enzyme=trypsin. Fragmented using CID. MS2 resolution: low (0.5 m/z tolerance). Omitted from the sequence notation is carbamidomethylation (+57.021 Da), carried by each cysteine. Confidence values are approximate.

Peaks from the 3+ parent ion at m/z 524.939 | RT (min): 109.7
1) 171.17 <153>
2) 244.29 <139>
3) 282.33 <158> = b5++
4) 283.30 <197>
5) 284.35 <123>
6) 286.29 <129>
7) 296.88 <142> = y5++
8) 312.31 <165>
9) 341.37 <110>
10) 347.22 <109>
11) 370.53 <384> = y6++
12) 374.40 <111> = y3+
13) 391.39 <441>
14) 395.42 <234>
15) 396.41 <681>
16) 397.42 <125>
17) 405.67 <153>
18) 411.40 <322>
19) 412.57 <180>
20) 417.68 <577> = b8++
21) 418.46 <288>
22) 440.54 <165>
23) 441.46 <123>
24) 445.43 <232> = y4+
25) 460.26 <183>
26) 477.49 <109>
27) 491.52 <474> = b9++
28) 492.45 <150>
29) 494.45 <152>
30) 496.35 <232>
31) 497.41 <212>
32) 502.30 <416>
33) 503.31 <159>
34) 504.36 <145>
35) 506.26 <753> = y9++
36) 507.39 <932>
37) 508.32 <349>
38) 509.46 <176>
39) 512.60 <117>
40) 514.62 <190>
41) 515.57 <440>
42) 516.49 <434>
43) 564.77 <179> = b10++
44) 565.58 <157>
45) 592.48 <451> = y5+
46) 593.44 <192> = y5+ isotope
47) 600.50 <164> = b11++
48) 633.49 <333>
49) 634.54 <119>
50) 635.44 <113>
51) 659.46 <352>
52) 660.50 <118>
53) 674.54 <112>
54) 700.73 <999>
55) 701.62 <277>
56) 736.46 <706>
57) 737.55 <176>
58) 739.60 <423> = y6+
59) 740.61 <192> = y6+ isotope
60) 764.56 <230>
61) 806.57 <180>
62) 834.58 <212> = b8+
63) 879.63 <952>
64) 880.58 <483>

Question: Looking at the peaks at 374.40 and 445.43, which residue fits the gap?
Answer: Gap of 71.03 observed, consistent with residue mass 71.04 for alanine (A).

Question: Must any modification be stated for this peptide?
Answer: No modification to report.

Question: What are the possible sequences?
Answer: AKYEAEAAFFANLK
Confidence: 99%
Other candidates: none found